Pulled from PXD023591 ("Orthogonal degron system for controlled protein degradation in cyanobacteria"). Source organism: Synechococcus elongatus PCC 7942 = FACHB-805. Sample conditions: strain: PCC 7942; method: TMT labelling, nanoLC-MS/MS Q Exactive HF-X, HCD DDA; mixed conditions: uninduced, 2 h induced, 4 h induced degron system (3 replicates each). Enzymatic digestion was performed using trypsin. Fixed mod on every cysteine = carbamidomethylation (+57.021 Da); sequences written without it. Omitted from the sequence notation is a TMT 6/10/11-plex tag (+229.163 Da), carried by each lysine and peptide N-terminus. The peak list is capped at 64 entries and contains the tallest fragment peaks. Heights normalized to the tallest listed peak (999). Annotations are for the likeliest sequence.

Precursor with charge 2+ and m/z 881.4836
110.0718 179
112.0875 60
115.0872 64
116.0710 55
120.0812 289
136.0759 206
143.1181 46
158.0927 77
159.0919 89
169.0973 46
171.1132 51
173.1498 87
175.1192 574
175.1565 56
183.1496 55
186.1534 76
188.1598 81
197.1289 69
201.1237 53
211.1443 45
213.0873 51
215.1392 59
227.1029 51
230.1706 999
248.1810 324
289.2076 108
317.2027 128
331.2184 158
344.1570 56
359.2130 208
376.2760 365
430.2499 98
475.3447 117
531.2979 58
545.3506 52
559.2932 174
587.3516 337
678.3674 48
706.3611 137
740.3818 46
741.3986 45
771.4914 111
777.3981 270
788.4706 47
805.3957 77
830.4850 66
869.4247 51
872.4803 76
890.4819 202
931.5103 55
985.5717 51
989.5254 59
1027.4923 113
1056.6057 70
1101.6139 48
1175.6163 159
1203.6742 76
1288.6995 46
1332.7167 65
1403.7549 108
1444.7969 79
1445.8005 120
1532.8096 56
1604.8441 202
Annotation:
y1 175.1192
y5 587.3516
y8 872.4803
y9 985.5717
y10 1056.6057
y11 1203.6742
y12 1332.7167
y13 1403.7549
b1 359.2130
b2 430.2499
b3 559.2932
b4 706.3611
b5 777.3981
b6 890.4819
b9 1175.6163
b10 1288.6995
y1-NH3 158.0927
y3-NH3 344.1570
a1 331.2184
a3 531.2979
a4 678.3674
internal VA-CO 143.1181
internal VA 171.1132
imm(R-NH3) 112.0875
imm(F) 120.0812
intact tag 230.1706
Candidate peptides:
  EAEFAIVADIIADR (confidence 0.99)
Theoretical neutral mass: 1760.9512 Da
Precursor error: +0.8 ppm
Protein: Serine hydroxymethyltransferase (glyA, Q31RK5)
Apparently also in the isolation window: FSFEETGITASFYGGSLNGQTITDPAQVK (4+, m/z 881.70): y1 376.2760, y2 475.3447, b4 740.3818, y5 771.4914, b5 869.4247, b7 1027.4923